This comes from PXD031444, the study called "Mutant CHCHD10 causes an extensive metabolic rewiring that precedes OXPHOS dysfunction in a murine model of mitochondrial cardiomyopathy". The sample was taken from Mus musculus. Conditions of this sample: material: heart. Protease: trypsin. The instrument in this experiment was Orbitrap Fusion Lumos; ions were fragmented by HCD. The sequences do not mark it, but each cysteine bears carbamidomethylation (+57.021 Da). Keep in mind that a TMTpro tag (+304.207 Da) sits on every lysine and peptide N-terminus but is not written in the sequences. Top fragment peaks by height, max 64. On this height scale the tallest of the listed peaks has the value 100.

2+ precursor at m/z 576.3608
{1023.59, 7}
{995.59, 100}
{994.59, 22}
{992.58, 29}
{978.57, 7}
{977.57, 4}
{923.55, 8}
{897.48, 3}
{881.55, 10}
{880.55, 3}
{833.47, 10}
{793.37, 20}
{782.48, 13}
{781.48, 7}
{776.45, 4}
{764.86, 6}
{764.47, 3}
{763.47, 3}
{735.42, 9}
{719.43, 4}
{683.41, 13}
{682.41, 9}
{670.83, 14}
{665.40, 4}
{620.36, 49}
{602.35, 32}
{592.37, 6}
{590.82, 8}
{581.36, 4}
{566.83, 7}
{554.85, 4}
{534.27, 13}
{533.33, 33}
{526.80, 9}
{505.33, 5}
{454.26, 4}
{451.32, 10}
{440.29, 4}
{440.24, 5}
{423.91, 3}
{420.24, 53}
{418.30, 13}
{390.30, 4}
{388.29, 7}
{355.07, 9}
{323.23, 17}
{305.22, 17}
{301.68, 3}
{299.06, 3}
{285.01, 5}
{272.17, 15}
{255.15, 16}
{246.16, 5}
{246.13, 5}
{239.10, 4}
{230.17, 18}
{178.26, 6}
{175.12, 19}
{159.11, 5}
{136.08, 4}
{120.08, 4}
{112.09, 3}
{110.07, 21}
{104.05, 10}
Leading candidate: LYTVVPR, 90%
Modified residues: only the fixed ones
Chemical formula: C48[13C]7H91N11[15N]2O13
Matched intensity: 15%
Protein match: Isoleucine--tRNA ligase, cytoplasmic (Iars1, Q8BU30)
Marked peaks:
mz,ion
112.09,imm(R-NH3)
136.08,imm(Y)
175.12,y1
255.15,y2-NH3
272.17,y2
305.22,cleaved tag
390.30,a1
418.30,b1
581.36,b2
682.41,b3
763.47,b4-H2O
781.48,b4
880.55,b5